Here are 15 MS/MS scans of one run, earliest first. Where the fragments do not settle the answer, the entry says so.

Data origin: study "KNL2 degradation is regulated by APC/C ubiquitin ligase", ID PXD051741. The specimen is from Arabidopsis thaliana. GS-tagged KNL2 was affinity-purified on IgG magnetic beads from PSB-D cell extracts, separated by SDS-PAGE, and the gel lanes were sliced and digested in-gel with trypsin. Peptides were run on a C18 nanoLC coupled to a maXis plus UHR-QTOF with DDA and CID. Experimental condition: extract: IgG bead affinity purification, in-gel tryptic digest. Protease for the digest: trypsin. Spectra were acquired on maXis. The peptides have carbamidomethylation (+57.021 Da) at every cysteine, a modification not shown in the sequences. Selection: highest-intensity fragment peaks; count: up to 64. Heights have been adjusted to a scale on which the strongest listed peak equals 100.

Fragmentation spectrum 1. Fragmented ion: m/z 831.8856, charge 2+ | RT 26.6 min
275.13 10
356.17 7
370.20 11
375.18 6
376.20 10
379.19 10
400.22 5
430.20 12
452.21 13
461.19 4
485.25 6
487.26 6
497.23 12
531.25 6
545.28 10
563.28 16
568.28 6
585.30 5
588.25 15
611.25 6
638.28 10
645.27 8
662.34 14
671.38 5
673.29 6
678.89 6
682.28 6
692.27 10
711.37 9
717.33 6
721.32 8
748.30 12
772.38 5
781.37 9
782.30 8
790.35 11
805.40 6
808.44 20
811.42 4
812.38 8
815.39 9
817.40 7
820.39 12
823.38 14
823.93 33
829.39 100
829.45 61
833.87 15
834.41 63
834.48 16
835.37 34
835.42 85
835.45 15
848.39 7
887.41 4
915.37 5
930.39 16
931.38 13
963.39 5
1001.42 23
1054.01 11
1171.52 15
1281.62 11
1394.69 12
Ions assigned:
m/z 545.28: b(6)-H2O+
m/z 563.28: b(6)+
m/z 662.34: b(7)+
m/z 692.27: y(6)+
m/z 823.38: prec-NH3++
m/z 930.39: y(8)+
m/z 1001.42: y(9)+
m/z 1171.52: y(11)+
Putative peptide: GISYAAVATHADNCGR
Confidence: 0.90
Formula: C68H107N23O24S; Share of listed intensity explained: 13%; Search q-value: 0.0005

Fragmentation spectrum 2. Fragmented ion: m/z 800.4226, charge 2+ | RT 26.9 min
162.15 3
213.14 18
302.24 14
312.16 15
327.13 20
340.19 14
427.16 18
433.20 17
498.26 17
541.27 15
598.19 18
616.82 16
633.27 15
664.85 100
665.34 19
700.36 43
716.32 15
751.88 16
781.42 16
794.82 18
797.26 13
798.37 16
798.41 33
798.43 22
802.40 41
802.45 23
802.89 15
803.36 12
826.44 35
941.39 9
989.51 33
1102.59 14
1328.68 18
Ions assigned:
m/z 340.19: internal PEI
m/z 498.26: b(5)+
m/z 664.85: y(11)++
m/z 700.36: y(12)++
m/z 826.44: y(7)+
m/z 989.51: y(8)+
m/z 1102.59: y(9)+
m/z 1328.68: y(11)+
Putative peptide: SLAPEIYGHEDIKK
Confidence: 0.90
Formula: C72H114N18O23; Share of listed intensity explained: 39%; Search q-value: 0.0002; Species: Arabidopsis thaliana

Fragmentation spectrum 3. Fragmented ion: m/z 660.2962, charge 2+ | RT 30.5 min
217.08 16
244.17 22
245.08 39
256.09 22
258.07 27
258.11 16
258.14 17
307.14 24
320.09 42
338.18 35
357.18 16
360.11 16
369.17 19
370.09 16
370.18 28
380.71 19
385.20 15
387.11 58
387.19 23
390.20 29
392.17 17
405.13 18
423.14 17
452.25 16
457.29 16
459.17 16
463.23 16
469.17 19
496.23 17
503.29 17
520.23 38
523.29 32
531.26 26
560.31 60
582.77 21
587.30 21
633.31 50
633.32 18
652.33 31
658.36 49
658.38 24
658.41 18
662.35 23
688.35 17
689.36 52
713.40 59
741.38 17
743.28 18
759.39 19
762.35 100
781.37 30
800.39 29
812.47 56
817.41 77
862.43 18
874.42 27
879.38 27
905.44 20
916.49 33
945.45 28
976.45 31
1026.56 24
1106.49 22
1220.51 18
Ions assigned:
m/z 258.14: y(2)-H2O+
m/z 387.19: y(3)-H2O+
m/z 459.17: b(4)+
m/z 520.23: y(4)+
m/z 633.31: y(5)+
m/z 762.35: y(6)+
m/z 976.45: y(8)+
m/z 1220.51: y(10)+
Putative peptide: VDEDVELDEEK
Confidence: 0.99
Formula: C54H86N12O26; Share of listed intensity explained: 16%; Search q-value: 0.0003

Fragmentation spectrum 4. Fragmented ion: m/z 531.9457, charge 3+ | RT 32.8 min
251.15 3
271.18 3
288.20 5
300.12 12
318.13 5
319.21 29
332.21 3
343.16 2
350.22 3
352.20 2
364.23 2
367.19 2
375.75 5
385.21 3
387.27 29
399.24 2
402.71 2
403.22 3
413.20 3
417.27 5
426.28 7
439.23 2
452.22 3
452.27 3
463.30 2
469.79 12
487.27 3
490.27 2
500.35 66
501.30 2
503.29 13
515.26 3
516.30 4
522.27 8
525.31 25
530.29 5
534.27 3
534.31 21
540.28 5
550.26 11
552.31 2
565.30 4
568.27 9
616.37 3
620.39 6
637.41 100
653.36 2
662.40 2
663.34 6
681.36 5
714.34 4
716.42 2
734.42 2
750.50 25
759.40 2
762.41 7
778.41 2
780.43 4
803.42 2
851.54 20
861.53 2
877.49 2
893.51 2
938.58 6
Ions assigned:
m/z 350.22: y(6)-H2O++
m/z 503.29: y(4)+
m/z 616.37: y(5)+
m/z 714.34: b(8)+
Putative peptide: AGDKDGVAYTLVTQR
Confidence: 0.60

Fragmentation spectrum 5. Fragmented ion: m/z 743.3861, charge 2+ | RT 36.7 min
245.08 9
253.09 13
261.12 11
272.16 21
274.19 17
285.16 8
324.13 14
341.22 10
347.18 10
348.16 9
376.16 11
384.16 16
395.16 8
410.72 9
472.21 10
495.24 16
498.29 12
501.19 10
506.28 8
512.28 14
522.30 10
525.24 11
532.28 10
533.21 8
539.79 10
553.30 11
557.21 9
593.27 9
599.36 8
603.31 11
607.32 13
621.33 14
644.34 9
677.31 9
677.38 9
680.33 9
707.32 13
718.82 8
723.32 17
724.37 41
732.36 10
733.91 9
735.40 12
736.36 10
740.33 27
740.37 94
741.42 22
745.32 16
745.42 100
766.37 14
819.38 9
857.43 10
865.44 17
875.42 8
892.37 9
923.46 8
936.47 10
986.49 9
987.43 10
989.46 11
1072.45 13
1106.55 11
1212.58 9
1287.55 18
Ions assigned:
m/z 274.19: y(2)+
m/z 532.28: b(5)-H2O+
m/z 603.31: y(5)+
m/z 621.33: b(6)+
m/z 766.37: y(6)+
m/z 865.44: y(7)+
m/z 936.47: y(8)+
m/z 1212.58: b(11)+
Putative peptide: LIGEHAVYDVDVR
Confidence: 0.90
Formula: C66H104N18O21; Share of listed intensity explained: 11%; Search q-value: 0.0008

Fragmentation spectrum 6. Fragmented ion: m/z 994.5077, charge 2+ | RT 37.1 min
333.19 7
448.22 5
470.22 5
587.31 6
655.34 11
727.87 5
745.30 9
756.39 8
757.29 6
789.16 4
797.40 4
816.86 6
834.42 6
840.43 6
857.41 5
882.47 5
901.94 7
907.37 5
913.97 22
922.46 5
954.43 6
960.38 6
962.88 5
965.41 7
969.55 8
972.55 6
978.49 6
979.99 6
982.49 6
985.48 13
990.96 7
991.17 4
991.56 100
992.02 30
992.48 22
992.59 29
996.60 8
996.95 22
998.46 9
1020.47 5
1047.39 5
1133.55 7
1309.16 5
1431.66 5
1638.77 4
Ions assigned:
m/z 333.19: y(2)+
m/z 655.34: b(7)+
m/z 756.39: b(8)+
m/z 834.42: y(7)+
m/z 901.94: y(17)++
m/z 985.48: prec-H2O++
m/z 1020.47: y(9)+
m/z 1133.55: y(10)+
m/z 1431.66: y(13)-NH3+
m/z 1638.77: b(17)-NH3+
Putative peptide: KGPSVADTVIGEGNTTQWK
Confidence: 0.90
Formula: C86H138N24O30; Share of listed intensity explained: 15%; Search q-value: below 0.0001

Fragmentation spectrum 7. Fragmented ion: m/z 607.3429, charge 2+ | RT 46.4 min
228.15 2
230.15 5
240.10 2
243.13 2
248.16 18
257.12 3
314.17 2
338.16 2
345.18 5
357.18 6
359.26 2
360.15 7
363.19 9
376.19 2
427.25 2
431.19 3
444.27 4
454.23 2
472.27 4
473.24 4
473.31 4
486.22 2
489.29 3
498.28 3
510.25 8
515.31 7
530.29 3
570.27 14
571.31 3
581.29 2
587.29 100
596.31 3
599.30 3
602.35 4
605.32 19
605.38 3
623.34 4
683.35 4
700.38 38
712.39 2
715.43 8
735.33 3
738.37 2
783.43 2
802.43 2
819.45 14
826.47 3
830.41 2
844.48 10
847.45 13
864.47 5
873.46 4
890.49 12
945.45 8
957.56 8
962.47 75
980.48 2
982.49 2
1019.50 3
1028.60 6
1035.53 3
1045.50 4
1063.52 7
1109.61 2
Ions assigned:
m/z 240.10: b(3)-NH3+
m/z 257.12: b(3)+
m/z 359.26: y(3)+
m/z 473.31: y(4)+
m/z 602.35: y(5)+
m/z 715.43: y(6)+
m/z 826.47: y(7)-H2O+
m/z 844.48: y(7)+
m/z 957.56: y(8)+
m/z 1028.60: y(9)+
Putative peptide: NAALELENIVK
Confidence: 0.90
Formula: C53H92N14O18; Share of listed intensity explained: 10%; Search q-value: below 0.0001

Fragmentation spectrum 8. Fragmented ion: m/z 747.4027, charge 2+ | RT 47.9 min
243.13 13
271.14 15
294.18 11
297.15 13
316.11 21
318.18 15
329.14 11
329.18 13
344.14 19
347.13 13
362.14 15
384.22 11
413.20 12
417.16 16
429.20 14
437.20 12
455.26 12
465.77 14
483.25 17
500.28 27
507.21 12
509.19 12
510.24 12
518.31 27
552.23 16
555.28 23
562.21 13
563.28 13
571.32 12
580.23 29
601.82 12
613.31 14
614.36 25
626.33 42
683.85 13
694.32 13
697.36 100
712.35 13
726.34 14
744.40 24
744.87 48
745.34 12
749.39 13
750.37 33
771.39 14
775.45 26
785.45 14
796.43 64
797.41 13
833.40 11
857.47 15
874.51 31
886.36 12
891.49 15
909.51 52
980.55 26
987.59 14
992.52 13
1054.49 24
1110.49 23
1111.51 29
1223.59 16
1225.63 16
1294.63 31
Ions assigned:
m/z 344.14: b(3)+
m/z 483.25: y(4)-NH3+
m/z 500.28: y(4)+
m/z 507.21: b(4)+
m/z 775.45: y(6)+
m/z 857.47: y(7)-NH3+
m/z 874.51: y(7)+
m/z 987.59: y(8)+
Putative peptide: VDEYIVFKPLDR
Confidence: 0.90
Formula: C70H108N16O20; Share of listed intensity explained: 12%; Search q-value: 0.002

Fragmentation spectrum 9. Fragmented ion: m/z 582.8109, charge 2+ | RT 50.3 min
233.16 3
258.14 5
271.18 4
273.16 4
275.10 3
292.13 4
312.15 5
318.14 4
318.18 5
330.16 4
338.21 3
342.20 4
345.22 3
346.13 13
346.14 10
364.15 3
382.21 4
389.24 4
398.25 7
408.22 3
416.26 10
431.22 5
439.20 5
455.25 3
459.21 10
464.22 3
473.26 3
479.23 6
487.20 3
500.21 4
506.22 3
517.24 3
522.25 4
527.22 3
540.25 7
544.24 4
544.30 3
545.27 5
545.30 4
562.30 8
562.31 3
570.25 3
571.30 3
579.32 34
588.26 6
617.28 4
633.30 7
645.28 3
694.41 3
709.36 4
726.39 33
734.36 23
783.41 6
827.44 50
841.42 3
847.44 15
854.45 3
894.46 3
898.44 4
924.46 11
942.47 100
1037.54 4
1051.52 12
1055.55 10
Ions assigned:
m/z 258.14: y(2)-H2O+
m/z 318.18: b(3)+
m/z 389.24: y(3)+
m/z 633.30: y(5)+
m/z 734.36: y(6)+
m/z 847.44: y(7)+
m/z 1051.52: y(9)+
Putative peptide: IGFLTDELEK
Confidence: 0.90
Formula: C53H85N11O18; Share of listed intensity explained: 13%; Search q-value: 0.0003

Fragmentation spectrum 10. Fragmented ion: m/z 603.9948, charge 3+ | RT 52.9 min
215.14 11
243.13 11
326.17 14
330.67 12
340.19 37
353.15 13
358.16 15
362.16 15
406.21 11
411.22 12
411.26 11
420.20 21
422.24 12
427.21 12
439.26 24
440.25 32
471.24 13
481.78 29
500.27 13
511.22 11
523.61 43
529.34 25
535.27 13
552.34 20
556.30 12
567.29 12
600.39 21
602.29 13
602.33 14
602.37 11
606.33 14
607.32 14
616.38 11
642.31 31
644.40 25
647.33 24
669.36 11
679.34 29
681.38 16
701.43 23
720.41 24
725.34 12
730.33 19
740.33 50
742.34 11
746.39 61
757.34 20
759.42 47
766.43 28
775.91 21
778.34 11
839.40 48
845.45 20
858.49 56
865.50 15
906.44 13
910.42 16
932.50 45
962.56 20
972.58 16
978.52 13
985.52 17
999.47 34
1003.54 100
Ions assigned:
m/z 353.15: b(3)+
m/z 420.20: b(8)++
m/z 644.40: y(6)+
m/z 720.41: y(14)-H2O++
m/z 740.33: b(7)+
m/z 759.42: y(7)+
m/z 839.40: b(8)+
m/z 858.49: y(8)+
Putative peptide: TNHTSAQVIVDLLDVGK
Confidence: 0.90
Formula: C78H132N22O27; Share of listed intensity explained: 20%; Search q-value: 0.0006

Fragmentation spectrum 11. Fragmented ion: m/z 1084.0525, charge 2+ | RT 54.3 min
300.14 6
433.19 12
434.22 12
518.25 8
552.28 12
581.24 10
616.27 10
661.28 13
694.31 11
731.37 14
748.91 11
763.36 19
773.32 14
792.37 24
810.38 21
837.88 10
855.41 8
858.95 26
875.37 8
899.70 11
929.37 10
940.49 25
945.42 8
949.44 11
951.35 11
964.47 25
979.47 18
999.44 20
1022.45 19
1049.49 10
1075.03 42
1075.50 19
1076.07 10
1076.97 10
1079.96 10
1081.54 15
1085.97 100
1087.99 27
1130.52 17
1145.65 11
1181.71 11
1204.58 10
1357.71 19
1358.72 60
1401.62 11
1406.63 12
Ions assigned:
m/z 433.19: b(3)-H2O+
m/z 792.37: b(6)-H2O+
m/z 810.38: b(6)+
m/z 858.95: y(15)++
m/z 940.49: y(16)++
m/z 1022.45: b(8)+
m/z 1075.03: prec-H2O++
m/z 1145.65: y(10)+
m/z 1357.71: y(12)+
Putative peptide: WTYPYVPDINFSGNRPLK
Confidence: 0.60

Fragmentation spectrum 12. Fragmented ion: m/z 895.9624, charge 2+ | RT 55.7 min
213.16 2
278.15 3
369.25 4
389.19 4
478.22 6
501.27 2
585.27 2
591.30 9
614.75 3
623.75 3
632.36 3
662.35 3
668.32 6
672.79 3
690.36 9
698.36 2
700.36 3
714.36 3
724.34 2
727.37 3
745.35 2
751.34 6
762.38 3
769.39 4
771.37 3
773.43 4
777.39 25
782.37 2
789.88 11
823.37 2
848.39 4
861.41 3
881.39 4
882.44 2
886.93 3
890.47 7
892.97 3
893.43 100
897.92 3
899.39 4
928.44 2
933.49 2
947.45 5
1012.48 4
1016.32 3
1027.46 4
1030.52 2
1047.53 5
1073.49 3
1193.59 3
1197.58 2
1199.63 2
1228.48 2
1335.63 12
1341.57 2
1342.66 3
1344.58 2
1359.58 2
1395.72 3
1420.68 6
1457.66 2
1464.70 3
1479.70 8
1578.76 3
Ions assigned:
m/z 213.16: b(2)+
m/z 369.25: b(4)+
m/z 478.22: y(4)+
m/z 591.30: y(5)+
m/z 690.36: y(6)+
m/z 727.37: b(7)-NH3+
m/z 789.88: y(14)++
m/z 1047.53: y(9)+
m/z 1479.70: y(13)+
m/z 1578.76: y(14)+
Putative peptide: VIVGNNFDEIVLDESK
Confidence: 0.90
Formula: C79H127N19O28; Share of listed intensity explained: 17%; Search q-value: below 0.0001; Species: Arabidopsis thaliana

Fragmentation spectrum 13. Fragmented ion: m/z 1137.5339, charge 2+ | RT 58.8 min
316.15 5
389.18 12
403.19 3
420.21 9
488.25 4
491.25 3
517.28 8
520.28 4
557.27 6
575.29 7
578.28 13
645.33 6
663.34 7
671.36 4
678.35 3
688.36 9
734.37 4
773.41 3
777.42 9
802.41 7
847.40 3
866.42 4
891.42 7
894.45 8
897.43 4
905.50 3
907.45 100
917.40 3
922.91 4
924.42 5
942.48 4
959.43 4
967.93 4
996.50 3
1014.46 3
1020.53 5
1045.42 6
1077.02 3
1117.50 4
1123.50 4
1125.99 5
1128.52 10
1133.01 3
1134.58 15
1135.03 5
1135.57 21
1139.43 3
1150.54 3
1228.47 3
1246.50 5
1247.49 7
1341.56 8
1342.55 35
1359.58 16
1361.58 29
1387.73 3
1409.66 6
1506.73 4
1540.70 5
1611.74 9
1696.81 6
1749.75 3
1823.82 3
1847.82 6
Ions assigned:
m/z 316.15: b(3)+
m/z 491.25: y(5)+
m/z 578.28: y(6)+
m/z 645.33: b(6)-H2O+
m/z 663.34: b(6)+
m/z 734.37: b(7)+
m/z 773.41: y(8)-NH3+
m/z 847.40: b(8)-H2O+
m/z 1409.66: y(14)+
m/z 1540.70: y(15)+
m/z 1611.74: y(16)+
m/z 1696.81: b(16)+
m/z 1823.82: b(18)-NH3+
Putative peptide: ESVYALAMNDTGTMLVSGGTEK
Confidence: 0.90
Formula: C95H156N24O36S2; Share of listed intensity explained: 14%; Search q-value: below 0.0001

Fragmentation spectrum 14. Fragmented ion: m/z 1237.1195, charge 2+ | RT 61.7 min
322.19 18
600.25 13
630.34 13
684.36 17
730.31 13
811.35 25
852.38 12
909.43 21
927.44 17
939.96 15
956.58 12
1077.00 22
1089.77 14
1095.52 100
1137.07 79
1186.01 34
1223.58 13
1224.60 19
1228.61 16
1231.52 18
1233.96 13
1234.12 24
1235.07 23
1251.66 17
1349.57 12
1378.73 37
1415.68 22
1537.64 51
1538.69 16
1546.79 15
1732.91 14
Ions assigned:
m/z 322.19: y(2)+
m/z 684.36: b(7)+
m/z 909.43: b(9)-H2O+
m/z 927.44: b(9)+
m/z 1095.52: y(10)+
m/z 1137.07: y(21)++
m/z 1223.58: y(11)+
m/z 1228.61: prec-NH3++
m/z 1378.73: b(13)+
m/z 1546.79: y(14)+
Putative peptide: SLPGSELDQPLLQPGAQGSEFFR
Confidence: 0.90
Formula: C110H169N29O36; Share of listed intensity explained: 45%; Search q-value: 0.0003

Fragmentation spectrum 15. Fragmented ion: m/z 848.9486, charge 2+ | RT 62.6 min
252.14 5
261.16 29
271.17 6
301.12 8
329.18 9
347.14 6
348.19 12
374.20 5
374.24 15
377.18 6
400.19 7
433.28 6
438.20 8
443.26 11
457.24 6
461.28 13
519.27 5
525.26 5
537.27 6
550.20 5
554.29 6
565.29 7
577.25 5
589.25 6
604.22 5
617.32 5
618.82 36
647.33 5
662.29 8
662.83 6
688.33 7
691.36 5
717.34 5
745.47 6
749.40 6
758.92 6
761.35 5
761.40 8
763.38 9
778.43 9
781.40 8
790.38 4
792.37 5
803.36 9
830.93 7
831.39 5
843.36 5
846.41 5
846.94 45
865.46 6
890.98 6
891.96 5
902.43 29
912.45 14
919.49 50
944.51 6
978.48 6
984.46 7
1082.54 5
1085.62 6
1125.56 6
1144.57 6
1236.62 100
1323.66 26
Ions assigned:
m/z 261.16: b(2)+
m/z 348.19: internal FLS
m/z 374.24: b(3)+
m/z 433.28: a(4)+
m/z 443.26: b(4)-H2O+
m/z 461.28: b(4)+
m/z 618.82: y(10)++
m/z 919.49: y(7)+
m/z 1082.54: y(8)+
m/z 1236.62: y(10)+
m/z 1323.66: y(11)+
Putative peptide: LFLSPGYPYEEILR
Confidence: 0.90
Formula: C82H121N17O22; Share of listed intensity explained: 44%; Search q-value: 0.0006